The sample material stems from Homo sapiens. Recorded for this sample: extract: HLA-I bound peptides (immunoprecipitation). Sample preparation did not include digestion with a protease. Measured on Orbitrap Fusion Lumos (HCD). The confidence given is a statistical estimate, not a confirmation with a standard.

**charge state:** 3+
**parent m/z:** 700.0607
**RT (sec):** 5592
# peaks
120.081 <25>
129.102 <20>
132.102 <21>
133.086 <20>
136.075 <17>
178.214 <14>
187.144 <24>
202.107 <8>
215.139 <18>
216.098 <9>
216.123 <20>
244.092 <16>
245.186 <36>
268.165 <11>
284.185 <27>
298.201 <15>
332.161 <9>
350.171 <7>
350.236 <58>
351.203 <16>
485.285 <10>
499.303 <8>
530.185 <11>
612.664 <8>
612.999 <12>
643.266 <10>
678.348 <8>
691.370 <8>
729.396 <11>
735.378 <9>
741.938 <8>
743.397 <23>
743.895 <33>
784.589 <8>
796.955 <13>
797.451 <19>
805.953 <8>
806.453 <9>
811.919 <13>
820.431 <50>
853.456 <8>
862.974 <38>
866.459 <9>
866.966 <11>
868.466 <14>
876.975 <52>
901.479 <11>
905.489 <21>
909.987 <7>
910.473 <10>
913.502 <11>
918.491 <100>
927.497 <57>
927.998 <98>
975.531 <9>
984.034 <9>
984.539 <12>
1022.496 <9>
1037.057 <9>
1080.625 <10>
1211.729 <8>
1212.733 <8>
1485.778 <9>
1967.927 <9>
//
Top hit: NEDNGIIKAFRNIPGITLL
ID confidence: good, 90%
Also possible: none close
Elemental formula: C94H156N26O28
Bond coverage: 8 of 18
Protein match: Large ribosomal subunit protein uL4 (RPL4, P36578)
Residues: 212-230
Precursor neutral mass: 2097.160 Da
What each peak is: b17-H2O^2 918.491; b17^2 13C 927.998; b17^2 927.497; b16^2 876.975; b15^2 820.431; y2 245.186; b13^2 13C 743.895; imm. F 120.081; b13^2 743.397; y1 132.102; b2 244.092; b16-NH3^2 868.466; b15-NH3^2 811.919; b18^2 13C 984.539; internal IPG 268.165; b5 530.185; b6 643.266; a2 216.098; b13 1485.778; b18-NH3^2 975.531; b18^2 984.034